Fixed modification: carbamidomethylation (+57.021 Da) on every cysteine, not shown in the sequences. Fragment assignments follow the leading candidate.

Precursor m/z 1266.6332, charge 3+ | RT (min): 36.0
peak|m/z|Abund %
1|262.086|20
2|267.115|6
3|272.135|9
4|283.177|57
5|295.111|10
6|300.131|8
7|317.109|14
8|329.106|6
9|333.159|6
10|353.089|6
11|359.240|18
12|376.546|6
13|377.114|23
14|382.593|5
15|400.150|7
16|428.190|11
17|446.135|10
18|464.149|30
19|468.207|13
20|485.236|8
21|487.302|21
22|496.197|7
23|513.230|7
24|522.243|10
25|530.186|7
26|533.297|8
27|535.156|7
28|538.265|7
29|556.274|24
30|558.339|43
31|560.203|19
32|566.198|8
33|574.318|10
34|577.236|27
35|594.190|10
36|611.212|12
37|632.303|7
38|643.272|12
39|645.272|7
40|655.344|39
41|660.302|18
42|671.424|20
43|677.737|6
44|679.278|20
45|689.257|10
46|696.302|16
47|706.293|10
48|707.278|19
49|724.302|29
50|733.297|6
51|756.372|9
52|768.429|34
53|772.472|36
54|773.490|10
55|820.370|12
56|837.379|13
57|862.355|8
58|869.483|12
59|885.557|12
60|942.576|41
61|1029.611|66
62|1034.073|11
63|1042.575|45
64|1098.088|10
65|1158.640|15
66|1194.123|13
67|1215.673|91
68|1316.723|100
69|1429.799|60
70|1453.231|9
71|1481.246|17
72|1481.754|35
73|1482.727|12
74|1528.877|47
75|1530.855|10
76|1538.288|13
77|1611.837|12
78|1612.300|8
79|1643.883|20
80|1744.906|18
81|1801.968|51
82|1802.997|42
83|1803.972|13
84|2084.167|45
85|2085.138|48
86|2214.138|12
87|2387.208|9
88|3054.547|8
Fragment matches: 1316.723 -> y13, 1215.673 -> y12, 1029.611 -> y10, 1429.799 -> y14, 283.177 -> int. PGK, 1801.968 -> y18, 1528.877 -> y15, 2084.167 -> y21, 1042.575 -> y21^2, 558.339 -> y5, 942.576 -> y9, 772.472 -> y7, 1481.754 -> y30^2 isotope, 464.149 -> int. SDNM[Oxidation], 724.302 -> b6, 577.236 -> b5, 556.274 -> int. PGKGTD, 377.114 -> int. DNM[Oxidation], 487.302 -> y4, 671.424 -> y6, 1643.883 -> y16, 262.086 -> int. NM[Oxidation], 560.203 -> b5-NH3, 707.278 -> b6-NH3, 660.302 -> b6-CH4SO, 359.240 -> y3, 1481.246 -> y30^2, 696.302 -> a6, 1158.640 -> y11, 317.109 -> int. SDN, 837.379 -> b7, 1194.123 -> y24^2, 820.370 -> b7-NH3, 885.557 -> y8, 1034.073 -> y21-NH3^2, 1098.088 -> y22-H2O^2, 706.293 -> b6-H2O, 522.243 -> int. NM[Oxidation]FL, 295.111 -> int. M[Oxidation]F, 300.131 -> int. ANN, 513.230 -> b5-CH4SO, 267.115 -> int. M[Oxidation]F-CO, 333.159 -> int. NAF
First choice: ISDNM[Oxidation]FLGANNAFSSEPGKGTDVLTGESGLTIAQIAR [confident]
Molecular formula: C162H261N45O58S; Backbone bonds with an ion: 20 of 36; Protein match: Aconitate hydratase A (acnA, A0A0K2G845); Species: Nitrospira moscoviensis; Measured neutral mass: 3796.878 Da; Stretches of unproven order: I1-M5, G8-F13, S14-E16, P17-K19, G20-T21, I35-R37

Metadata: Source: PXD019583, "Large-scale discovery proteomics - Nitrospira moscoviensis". The sample was taken from Nitrospira moscoviensis. The sample: strain: M-1; genome: NZ_CP011801.1; material: cells; medium: NOB mineral salts medium with nitrite; setting: membrane bioreactor, steady state; extract: membrane protein fraction (DDM solubilised). Protein digestion was performed with trypsin. Spectra were acquired on Q Exactive.